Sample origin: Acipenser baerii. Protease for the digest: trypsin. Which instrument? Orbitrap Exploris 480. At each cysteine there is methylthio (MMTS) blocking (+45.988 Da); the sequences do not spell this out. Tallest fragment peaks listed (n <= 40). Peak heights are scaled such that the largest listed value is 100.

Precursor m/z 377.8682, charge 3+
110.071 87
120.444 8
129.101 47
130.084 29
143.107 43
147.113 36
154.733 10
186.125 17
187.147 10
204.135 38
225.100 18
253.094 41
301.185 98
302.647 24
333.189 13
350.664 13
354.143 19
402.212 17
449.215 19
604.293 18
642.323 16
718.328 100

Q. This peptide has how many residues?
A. Length: 10 residues.

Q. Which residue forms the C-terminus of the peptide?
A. That is lysine (K).

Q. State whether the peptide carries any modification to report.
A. Nope.

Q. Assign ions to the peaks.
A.
  147.113 y1 +K
  204.135 y2 +G
  301.185 y3 +P
  333.189 y6++ +HNI
  253.094 b2 +DH
  354.143 b3 +T
  604.293 b5 +IH
  302.647 b5++
  718.328 b6 +N
  130.084 y1-NH3
  186.125 y2-H2O
  449.215 b4-H2O
  350.664 b6-H2O++
  225.100 a2
  110.071 imm. H

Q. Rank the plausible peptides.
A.
#1 DHTIHNIPGK 0.99

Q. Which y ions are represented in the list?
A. y1, y2, y3 and y6.

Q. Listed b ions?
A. b2, b3, b5 and b6.